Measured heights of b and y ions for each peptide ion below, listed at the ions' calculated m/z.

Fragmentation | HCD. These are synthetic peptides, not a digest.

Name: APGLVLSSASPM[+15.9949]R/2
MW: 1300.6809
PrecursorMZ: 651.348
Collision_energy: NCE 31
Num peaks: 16
169.10 19 b2
226.12 40 b3
339.20 48 b4
419.21 15 y3
438.27 48 b5
506.24 17 y4
551.36 19 b6
577.28 15 y5
615.83 31 y12(2+)
638.39 4 b7
664.31 31 y6
751.34 83 y7
864.42 100 y8
963.49 60 y9
1076.58 4 y10
1133.60 21 y11

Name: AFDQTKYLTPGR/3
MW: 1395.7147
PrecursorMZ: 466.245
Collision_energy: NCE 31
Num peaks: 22
165.10 14 y3(2+)
175.12 18 y1
215.62 3 y4(2+)
219.11 20 b2
232.14 8 y2
329.19 100 y3
334.14 5 b3
417.75 8 y7(2+)
430.24 57 y4
462.20 2 b4
468.27 7 y8(2+)
532.30 7 y9(2+)
543.32 49 y5
563.25 6 b5
589.81 59 y10(2+)
663.35 23 y11(2+)
691.34 3 b6
706.39 81 y6
834.48 23 y7
854.40 13 b7
935.53 20 y8
967.49 3 b8

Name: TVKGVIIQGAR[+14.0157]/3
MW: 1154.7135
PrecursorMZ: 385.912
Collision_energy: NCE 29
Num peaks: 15
189.13 22 y1
201.12 4 b2
223.13 1 y4(2+)
260.17 7 y2
279.67 1 y5(2+)
317.19 80 y3
329.22 2 b3
386.24 12 b4
445.25 100 y4
478.31 1 y9(2+)
485.31 41 b5
558.34 23 y5
598.39 52 b6
711.48 5 b7
827.51 1 y8

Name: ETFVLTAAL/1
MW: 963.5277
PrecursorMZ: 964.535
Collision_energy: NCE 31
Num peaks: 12
132.10 2 y1
203.14 13 y2
231.10 15 b2
274.18 8 y3
375.22 8 y4
378.17 100 b3
477.23 83 b4
488.31 5 y5
590.32 16 b5
691.37 8 b6
762.40 9 b7
833.44 7 b8

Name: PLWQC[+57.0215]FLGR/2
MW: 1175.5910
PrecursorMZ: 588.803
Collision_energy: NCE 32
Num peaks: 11
175.12 10 y1
211.14 32 b2
232.14 5 y2
345.22 4 y3
397.22 9 b3
483.73 9 y7(2+)
492.29 3 y4
652.32 32 y5
780.38 41 y6
966.46 100 y7
1079.55 24 y8

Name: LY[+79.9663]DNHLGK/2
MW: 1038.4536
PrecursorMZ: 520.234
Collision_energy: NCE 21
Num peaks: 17
147.11 17 y1
204.13 73 y2
317.22 48 y3
357.12 77 b2
362.13 5 b5(2+)
418.67 4 b6(2+)
447.18 17 b7(2+)
454.28 8 y4
463.69 90 y7(2+)
472.15 37 b3
568.32 28 y5
586.19 7 b4
683.35 100 y6
723.25 54 b5
836.33 82 b6
893.36 19 b7
926.38 67 y7

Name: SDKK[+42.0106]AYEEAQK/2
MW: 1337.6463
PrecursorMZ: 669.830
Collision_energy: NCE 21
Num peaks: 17
147.11 24 y1
275.17 7 y2
331.16 12 b3
346.21 24 y3
475.25 23 y4
501.27 42 b4
568.80 100 y9(2+)
572.30 29 b5
604.29 21 y5
626.31 8 y10(2+)
735.37 9 b6
767.36 34 y6
838.39 71 y7
864.41 22 b7
993.45 25 b8
1008.50 64 y8
1192.55 22 b10

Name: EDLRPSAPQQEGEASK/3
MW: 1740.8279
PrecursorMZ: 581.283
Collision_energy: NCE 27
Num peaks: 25
147.11 8 y1
234.14 7 y2
245.08 7 b2
305.18 8 y3
374.68 3 y7(2+)
385.20 3 b7(2+)
433.72 12 b8(2+)
434.22 6 y4
487.23 100 y9(2+)
491.25 30 y5
497.75 10 b9(2+)
514.26 9 b4
522.75 4 y10(2+)
561.78 6 b10(2+)
614.79 3 y12(2+)
620.29 38 y6
626.30 2 b11(2+)
692.84 8 y13(2+)
698.35 4 b6
748.35 57 y7
769.38 100 b7
806.90 6 y15(2+)
876.41 14 y8
973.46 15 y9
994.50 11 b9